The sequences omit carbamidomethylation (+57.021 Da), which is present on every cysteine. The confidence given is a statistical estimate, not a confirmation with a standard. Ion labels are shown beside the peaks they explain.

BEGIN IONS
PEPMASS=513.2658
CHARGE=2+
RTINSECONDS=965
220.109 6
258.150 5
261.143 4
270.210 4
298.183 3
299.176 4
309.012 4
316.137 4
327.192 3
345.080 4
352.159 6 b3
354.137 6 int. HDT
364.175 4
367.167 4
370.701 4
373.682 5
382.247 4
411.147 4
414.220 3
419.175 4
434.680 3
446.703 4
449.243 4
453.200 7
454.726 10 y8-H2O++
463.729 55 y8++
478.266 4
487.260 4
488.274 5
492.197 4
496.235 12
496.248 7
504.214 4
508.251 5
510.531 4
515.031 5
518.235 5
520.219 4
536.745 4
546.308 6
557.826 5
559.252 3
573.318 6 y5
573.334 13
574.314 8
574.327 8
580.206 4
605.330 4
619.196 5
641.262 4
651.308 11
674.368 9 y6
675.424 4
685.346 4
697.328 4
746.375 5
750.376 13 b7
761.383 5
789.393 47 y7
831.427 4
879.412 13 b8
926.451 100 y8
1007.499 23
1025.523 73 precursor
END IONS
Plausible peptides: {"VHDTPSLEK": "99%"}
Elemental formula: C44H72N12O16 | Calculated monoisotopic mass: 1024.5189 Da | Precursor error: -1.8 ppm | Explained intensity: 55% | Bond coverage: 6 of 8 | Neutral mass: 1024.517 Da | Order not shown by the fragments: P5-L7

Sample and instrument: The analysed material came from Caulobacter vibrioides NA1000. The sample: strain: NA1000; medium: PYE. Digestion protease: trypsin. Recorded on timsTOF Pro.